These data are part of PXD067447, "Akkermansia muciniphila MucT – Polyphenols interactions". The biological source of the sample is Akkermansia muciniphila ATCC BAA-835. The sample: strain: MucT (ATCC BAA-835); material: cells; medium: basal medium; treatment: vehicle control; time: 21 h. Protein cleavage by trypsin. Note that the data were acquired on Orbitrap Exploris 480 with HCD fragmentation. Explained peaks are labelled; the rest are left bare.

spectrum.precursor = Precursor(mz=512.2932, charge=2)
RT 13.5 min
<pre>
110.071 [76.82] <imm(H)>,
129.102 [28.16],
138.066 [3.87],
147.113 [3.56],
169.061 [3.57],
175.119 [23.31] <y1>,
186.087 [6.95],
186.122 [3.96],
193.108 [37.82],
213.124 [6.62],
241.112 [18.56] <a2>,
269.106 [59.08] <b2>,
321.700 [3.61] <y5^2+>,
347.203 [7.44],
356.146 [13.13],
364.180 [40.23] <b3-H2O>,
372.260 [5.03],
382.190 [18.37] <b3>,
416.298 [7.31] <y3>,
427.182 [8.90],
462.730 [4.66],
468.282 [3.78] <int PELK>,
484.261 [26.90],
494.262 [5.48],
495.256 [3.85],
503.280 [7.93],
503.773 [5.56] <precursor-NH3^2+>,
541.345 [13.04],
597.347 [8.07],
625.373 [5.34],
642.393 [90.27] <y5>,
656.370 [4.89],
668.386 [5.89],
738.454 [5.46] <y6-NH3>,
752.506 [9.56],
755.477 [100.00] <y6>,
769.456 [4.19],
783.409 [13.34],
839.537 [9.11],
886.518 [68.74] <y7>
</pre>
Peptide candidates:
#1 HMLPELKR (very strong, 99%)
Share of listed intensity explained: 67%; Backbone bonds with an ion: 5 of 7; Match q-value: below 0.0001; Species: Akkermansia muciniphila; Precursor neutral mass: 1022.572 Da